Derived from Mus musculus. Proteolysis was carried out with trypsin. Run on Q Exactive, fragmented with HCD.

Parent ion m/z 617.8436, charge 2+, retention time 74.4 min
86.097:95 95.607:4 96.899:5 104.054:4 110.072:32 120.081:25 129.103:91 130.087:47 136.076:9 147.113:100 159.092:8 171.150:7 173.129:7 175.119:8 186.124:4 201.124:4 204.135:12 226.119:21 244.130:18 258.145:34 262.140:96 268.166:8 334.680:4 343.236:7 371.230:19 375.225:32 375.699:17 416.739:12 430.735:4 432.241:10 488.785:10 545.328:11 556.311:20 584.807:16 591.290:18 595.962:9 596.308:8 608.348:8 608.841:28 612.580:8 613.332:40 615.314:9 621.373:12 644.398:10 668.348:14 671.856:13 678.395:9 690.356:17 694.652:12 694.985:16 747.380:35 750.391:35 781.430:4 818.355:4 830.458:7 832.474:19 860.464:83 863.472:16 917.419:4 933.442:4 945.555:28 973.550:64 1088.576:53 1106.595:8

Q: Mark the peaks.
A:
* 147.113 = y1 +K
* 262.140 = y2 +D
* 375.225 = y3 +L
* 545.328 = y5 +GL
* 644.398 = y6 +V
* 830.458 = y8 +GE
* 591.290 = b5
* 690.356 = b6 +V
* 747.380 = b7 +G
* 860.464 = b8 +L
* 430.735 = b8²⁺
* 973.550 = b9 +L
* 1088.576 = b10 +D
* 129.103 = y1-H2O
* 130.087 = y1-NH3
* 244.130 = y2-H2O
* 832.474 = a8
* 945.555 = a9
* 608.841 = p-H2O²⁺
* 86.097 = imm L/I
* 120.081 = imm F

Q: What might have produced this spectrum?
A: FTRGEVGLLDK, probability 0.99

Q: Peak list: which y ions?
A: y1, y2, y3, y5, y6 and y8.

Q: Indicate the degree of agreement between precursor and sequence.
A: The m/z calculates to 617.8431, so the error is +0.7 ppm.